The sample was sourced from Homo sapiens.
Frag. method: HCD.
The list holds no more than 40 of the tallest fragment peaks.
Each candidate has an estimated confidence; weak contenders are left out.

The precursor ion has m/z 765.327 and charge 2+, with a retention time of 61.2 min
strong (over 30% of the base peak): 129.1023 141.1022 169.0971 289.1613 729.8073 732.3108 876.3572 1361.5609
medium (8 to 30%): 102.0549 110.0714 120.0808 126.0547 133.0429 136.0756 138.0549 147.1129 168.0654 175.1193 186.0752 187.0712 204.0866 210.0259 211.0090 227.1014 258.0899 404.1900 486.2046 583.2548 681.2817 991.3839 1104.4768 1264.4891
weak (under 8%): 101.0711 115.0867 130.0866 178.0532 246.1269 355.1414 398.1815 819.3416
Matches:
1. APPC[Carbamidomethyl]LDGSPC[Carbamidomethyl]AN[Deamidated]GGR: very high
PTMs: carbamidomethylation on C4, carbamidomethylation on C10 and deamidation on N12 | Theoretical neutral mass: 1528.6399 Da | Precursor neutral mass: 1528.639 Da
Interpreted peaks:
141.1022  a2
729.8073  y14 2+
169.0971  b2
289.1613  y3
1361.5609  y13
876.3572  y9
732.3108  y7
991.3839  y10
681.2817  y13 2+
1104.4768  y11
175.1193  y1
258.0899  int PC[Carbamidomethyl]
133.0429  C(cam) immonium
404.1900  y4
187.0712  int AN[Deamidated]
583.2548  int PPC[Carbamidomethyl]LD
1264.4891  y12
486.2046  int PC[Carbamidomethyl]LD
819.3416  y8
355.1414  int PPC[Carbamidomethyl]